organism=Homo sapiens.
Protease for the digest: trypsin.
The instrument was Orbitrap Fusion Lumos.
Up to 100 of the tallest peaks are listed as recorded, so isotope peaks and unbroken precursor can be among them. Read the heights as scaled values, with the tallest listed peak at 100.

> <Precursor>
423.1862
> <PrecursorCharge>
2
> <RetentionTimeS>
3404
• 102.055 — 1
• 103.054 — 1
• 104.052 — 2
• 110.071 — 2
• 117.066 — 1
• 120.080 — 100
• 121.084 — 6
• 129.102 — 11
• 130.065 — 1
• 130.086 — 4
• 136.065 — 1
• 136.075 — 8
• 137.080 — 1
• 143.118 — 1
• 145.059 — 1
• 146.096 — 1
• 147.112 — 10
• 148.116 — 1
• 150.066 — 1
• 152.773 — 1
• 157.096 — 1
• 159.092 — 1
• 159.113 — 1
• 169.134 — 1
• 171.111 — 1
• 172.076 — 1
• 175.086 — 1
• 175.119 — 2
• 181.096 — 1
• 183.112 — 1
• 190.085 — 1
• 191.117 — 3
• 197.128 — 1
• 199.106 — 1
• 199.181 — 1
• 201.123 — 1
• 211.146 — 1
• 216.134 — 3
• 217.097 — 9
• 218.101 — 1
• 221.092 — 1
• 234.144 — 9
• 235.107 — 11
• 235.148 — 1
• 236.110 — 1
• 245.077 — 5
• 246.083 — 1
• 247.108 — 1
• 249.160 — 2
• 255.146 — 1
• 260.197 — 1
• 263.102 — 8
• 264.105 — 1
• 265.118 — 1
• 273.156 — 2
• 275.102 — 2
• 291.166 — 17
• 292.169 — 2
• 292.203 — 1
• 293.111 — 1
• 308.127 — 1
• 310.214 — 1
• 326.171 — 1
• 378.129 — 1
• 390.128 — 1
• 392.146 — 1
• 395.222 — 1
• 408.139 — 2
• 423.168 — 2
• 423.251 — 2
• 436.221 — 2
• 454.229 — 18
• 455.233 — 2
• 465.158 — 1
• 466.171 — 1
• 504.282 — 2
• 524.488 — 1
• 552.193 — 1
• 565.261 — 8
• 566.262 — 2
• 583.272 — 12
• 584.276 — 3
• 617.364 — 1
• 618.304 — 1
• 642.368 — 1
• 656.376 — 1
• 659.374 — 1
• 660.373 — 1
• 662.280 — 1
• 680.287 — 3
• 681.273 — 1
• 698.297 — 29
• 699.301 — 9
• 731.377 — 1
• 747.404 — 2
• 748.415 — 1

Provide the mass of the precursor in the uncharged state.
Result 844.358 Da; calc: (m/z − 1.00728) × 2.

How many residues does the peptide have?
Length: 7 residues.

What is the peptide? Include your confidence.
FDEYGSK
Certainty: high
Also possible: none

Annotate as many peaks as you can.
147.11 y1, 234.14 y2, 291.17 y3, 454.23 y4, 583.27 y5, 698.30 y6, 263.10 b2, 392.15 b3, 129.10 y1-H2O, 130.09 y1-NH3, 216.13 y2-H2O, 273.16 y3-H2O, 436.22 y4-H2O, 565.26 y5-H2O, 680.29 y6-H2O, 681.27 y6-NH3, 235.11 a2, 117.07 int(GS-CO), 145.06 int(GS), 221.09 int(YG), 245.08 int(DE), 265.12 int(EY-CO), 275.10 int(EY-H2O), 293.11 int(EY), 390.13 int(DEY-H2O), 408.14 int(DEY), 465.16 int(DEYG), 102.06 E immonium, 120.08 F immonium, 136.08 Y immonium, 121.08 F immonium 13C, 137.08 Y immonium 13C, 148.12 y1 13C, 235.15 y2 13C, 236.11 a2 13C, 264.11 b2 13C, 292.17 y3 13C, 455.23 y4 13C, 566.26 y5-H2O 13C, 584.28 y5 13C, 699.30 y6 13C

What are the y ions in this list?
y1, y2, y3, y4, y5 and y6.

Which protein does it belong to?
Putative endoplasmin-like protein (HSP90B2P, Q58FF3), residues 55 to 61 (not unique: other genes encoding it, 1).

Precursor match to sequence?
The error is -2.9 ppm, given a calculated m/z of 423.1874.

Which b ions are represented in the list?
b2 and b3.